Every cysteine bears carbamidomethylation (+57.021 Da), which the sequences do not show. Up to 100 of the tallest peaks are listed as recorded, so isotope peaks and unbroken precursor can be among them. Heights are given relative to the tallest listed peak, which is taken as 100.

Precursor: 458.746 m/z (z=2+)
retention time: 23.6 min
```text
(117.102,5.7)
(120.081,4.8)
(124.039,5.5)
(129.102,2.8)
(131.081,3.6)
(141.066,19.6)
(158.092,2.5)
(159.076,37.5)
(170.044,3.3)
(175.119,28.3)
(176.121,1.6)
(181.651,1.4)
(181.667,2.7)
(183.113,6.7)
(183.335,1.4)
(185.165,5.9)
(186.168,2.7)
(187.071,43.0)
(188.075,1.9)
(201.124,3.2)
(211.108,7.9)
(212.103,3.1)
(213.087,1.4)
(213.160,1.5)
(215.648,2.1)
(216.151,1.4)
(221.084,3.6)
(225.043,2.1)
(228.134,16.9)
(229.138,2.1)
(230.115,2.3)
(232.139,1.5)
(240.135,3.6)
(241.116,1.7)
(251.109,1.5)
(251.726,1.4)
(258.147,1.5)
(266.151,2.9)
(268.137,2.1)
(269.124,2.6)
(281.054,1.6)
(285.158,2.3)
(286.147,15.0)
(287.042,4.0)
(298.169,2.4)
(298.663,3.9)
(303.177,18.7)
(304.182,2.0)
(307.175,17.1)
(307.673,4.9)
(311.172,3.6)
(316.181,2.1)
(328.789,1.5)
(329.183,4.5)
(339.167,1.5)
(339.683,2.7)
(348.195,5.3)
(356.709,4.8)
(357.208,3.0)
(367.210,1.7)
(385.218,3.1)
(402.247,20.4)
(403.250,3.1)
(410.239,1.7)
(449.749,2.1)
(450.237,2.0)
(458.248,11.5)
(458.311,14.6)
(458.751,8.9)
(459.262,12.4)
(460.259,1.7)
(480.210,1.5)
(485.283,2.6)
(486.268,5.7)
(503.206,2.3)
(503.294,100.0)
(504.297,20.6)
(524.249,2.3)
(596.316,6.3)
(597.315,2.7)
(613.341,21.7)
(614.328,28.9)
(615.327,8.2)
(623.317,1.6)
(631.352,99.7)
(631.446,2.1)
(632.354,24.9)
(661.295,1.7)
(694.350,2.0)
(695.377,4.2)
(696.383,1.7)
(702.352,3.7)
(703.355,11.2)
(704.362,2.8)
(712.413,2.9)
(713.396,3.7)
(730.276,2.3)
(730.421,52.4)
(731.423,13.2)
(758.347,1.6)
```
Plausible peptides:
1. GEVQTVQR 99%
Chemical formula: C37H65N13O14 | Calculated mass: 915.4774 Da | Bond coverage: 6 of 7 | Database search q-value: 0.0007 | Source protein: Chaperone protein DnaJ 2 (dnaJ2, P9WNV7)
Peaks accounted for:
158.092,y1-NH3
159.076,a2
175.119,y1
176.121,y1 13C
183.113,TV-H2O internal
187.071,b2
188.075,b2 13C
201.124,TV internal
212.103,QT-H2O internal
228.134,VQ internal
229.138,VQ internal 13C
230.115,QT internal
258.147,a3
286.147,y2-NH3
303.177,y2
304.182,y2 13C
307.175,y5-H2O^2
311.172,VQT-H2O internal
316.181,y5^2
329.183,VQT internal
356.709,y6-H2O^2
357.208,y6-H2O^2 13C
385.218,y3-NH3
402.247,y3
403.250,y3 13C
450.237,precursor-NH3^2
485.283,y4-H2O
486.268,y4-NH3
503.294,y4
504.297,y4 13C
613.341,y5-H2O
614.328,y5-NH3
615.327,y5-NH3 13C
631.352,y5
632.354,y5 13C
712.413,y6-H2O
713.396,y6-NH3
730.421,y6
731.423,y6 13C

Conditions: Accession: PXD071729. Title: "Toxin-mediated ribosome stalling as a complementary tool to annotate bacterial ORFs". The sample is from Mycobacterium tuberculosis H37Rv. enzyme=trypsin. Instrument used: Orbitrap Eclipse.